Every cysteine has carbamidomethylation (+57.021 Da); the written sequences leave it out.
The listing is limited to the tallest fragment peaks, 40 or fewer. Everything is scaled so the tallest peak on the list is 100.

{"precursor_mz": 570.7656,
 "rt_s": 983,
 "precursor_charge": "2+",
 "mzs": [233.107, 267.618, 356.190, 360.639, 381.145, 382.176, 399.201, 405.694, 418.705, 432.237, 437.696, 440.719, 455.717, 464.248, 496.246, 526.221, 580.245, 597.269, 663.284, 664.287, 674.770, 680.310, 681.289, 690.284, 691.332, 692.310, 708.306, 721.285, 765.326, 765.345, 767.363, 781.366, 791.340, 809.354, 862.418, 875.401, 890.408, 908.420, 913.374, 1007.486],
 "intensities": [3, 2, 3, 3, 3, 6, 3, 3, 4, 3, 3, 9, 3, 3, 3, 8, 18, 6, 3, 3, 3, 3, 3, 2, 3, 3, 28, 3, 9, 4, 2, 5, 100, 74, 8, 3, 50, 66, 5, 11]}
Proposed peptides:
  GAAHDGAQTVVD	0.80
Peaks accounted for: 580.245 b(7), 708.306 b(8), 809.354 b(9), 908.420 b(10), 1007.486 b(11), 791.340 b(9)-H2O, 890.408 b(10)-H2O, 680.310 a(8)

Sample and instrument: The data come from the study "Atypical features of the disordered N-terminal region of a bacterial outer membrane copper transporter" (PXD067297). Source organism: Caulobacter vibrioides NA1000. The sample: strain: NA1000; medium: PYE. The enzyme used for digestion was trypsin. Analysis was carried out on timsTOF Pro.